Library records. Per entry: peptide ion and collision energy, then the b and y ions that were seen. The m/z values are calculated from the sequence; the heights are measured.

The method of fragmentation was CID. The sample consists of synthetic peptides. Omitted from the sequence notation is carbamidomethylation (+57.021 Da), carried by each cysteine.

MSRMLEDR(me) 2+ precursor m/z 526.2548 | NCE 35
189.135 539 y1
219.080 10 b2
304.162 759 y2
339.168 10 y5++
374.678 20 b6++
375.181 130 b3
417.219 70 y6++
432.191 40 b7++
433.204 90 y3
460.735 60 y7++
506.221 50 b4
546.288 120 y4
619.305 100 b5
677.329 280 y5
748.348 999 b6
863.375 989 b7

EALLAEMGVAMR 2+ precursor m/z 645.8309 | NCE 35
201.087 60 b2
306.159 240 y2
314.171 200 b3
332.667 20 y6++
377.197 599 y3
397.188 40 y7++
427.255 160 b4
432.707 20 y8++
476.265 240 y4
489.249 80 y9++
498.292 230 b5
533.286 679 y5
545.791 280 y10++
581.310 180 y11++
627.335 609 b6
664.327 500 y6
758.375 320 b7
793.370 799 y7
815.397 160 b8
864.407 999 y8
914.465 410 b9
977.491 350 y9
985.502 230 b10
1090.575 80 y10
1116.543 150 b11

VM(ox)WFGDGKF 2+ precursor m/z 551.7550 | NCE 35
166.086 270 y1
233.618 20 y4++
247.111 240 b2
262.129 10 y5++
294.181 20 y2
351.203 150 y3
428.703 20 y7++
433.190 180 b3
466.230 50 y4
469.215 230 b8++
502.221 140 y8++
523.251 250 y5
580.259 110 b4
637.280 30 b5
670.320 230 y6
752.307 130 b6
809.329 50 b7
856.399 999 y7
937.424 90 b8
1003.434 40 y8

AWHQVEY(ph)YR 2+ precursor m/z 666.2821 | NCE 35
258.124 20 b2
262.124 40 b4++
338.182 20 y2
395.183 110 b3
405.165 60 y5++
497.695 10 b7++
523.241 100 b4
537.724 999 y7++
579.226 20 b8++
581.212 90 y3
622.310 160 b5
630.763 110 y8++
710.255 150 y4
751.352 40 b6
809.323 270 y5
937.382 30 y6
994.382 30 b7
1074.440 50 y7
1157.445 40 b8